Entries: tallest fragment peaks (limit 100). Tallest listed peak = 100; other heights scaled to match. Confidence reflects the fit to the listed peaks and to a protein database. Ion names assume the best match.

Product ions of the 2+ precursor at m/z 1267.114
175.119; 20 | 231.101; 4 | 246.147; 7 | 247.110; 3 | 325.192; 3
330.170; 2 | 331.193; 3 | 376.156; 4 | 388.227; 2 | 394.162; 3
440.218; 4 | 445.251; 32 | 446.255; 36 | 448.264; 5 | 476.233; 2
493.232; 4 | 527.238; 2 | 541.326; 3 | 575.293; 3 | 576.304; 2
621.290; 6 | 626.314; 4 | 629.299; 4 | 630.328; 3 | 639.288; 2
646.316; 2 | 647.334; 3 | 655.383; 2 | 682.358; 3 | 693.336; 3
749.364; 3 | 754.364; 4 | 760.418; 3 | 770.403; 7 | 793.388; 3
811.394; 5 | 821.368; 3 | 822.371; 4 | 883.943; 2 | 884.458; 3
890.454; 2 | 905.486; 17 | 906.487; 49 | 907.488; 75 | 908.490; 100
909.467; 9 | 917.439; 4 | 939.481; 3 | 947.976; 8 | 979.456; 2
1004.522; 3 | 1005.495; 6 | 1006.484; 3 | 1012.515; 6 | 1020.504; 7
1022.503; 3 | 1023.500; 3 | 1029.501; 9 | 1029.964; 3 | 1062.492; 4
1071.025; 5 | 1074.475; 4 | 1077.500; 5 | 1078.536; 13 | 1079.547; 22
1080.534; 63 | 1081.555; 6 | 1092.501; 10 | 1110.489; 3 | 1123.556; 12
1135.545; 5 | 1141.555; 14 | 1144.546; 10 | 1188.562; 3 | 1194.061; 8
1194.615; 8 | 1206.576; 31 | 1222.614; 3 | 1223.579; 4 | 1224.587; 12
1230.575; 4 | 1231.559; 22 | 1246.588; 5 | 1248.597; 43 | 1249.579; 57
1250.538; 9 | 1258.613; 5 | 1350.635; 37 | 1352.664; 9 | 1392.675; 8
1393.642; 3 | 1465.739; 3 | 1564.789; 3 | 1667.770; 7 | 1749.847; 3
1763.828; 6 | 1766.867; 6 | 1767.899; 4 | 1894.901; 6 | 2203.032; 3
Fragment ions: 246.147 -> y2 | 476.233 -> y4 | 541.326 -> b5 | 621.290 -> y5-H2O | 639.288 -> y5 | 883.943 -> b16^2 | 947.976 -> b17^2 | 1012.515 -> b9 | 1020.504 -> b18-H2O^2 | 1029.501 -> b18^2 | 1071.025 -> b19-H2O^2 | 1123.556 -> b10-H2O | 1135.545 -> b20-H2O^2 | 1141.555 -> b10 | 1144.546 -> b20^2 | 1194.061 -> b21^2 | 1222.614 -> y21-H2O^2 | 1258.613 -> p-NH3^2 | 1392.675 -> y12 | 1465.739 -> b13 | 1667.770 -> b15 | 1749.847 -> b16-NH3 | 1763.828 -> y15 | 1766.867 -> b16 | 1894.901 -> b17 | 2203.032 -> y19
Top hit: AMKPINDNKEPLNSDVQYTEVQ
Posterior probability: 0.90
Next best: nothing close
Bond coverage: 12 of 21 | Protein: Platelet endothelial cell adhesion molecule (PECAM1, P16284) | Observed mass: 2532.213 Da | Order not shown by the fragments: A1-K3, P4-I5, N6-D7, N8-K9, P11-N13, S14-D15, T19-E20

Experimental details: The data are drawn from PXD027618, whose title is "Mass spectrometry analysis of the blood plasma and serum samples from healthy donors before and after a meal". Species of origin: Homo sapiens. Healthy donors gave serum before a meal and 3, 5, 7 and 9 h after a meal to follow how microbiota-derived (non-human) peptides in the bloodstream change over time after food intake. Serum peptidomes were searched against a combined human and human-microbiota protein database. Serum mixed with guanidine hydrochloride; peptides separated from proteins by 10 kDa ultrafiltration; desalted on C18 SPE; nano-LC-MS/MS on Q Exactive HF, label-free. The sample: material: blood serum; clinical group: healthy; extract: endogenous peptides (below 10 kDa ultrafiltrate, C18 desalted). Undigested sample; no protease applied. These spectra were measured on Q Exactive HF.